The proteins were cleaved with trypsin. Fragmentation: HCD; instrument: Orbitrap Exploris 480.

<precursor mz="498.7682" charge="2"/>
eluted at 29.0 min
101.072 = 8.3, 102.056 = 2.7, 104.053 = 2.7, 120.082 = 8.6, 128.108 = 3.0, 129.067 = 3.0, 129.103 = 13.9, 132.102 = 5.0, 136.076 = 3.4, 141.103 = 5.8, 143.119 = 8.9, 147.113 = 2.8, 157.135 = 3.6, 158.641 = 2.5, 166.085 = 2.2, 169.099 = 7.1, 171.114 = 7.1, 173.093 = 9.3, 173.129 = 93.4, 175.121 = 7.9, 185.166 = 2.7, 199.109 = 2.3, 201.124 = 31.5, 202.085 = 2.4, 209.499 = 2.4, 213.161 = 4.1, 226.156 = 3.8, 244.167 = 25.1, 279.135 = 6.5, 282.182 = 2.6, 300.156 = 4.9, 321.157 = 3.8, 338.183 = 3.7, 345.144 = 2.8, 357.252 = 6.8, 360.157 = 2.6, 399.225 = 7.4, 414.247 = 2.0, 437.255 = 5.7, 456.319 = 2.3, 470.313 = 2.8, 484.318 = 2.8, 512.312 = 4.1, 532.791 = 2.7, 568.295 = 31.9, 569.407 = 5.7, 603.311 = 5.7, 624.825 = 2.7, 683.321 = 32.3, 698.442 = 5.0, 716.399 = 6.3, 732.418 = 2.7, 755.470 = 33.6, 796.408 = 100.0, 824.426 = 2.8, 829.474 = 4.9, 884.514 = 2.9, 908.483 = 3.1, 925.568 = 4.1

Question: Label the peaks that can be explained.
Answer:
  175.12 y1 +R
  338.18 y2 +Y
  437.26 y3 +V
  568.30 y4 +M
  683.32 y5 +D
  796.41 y6 +L
  201.12 b2 +TV
  321.16 y2-NH3
  173.13 a2
  185.17 internal VL-CO
  213.16 internal VL
  104.05 imm M
  136.08 imm Y

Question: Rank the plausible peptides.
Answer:
- TVLDMVYR - 0.90
Apparently also in the isolation window: AGLGEIVLPK [z=2] - b2 129.07, y1 147.11, y2 244.17, y3 357.25, y4 456.32, y5 569.41, y7 755.47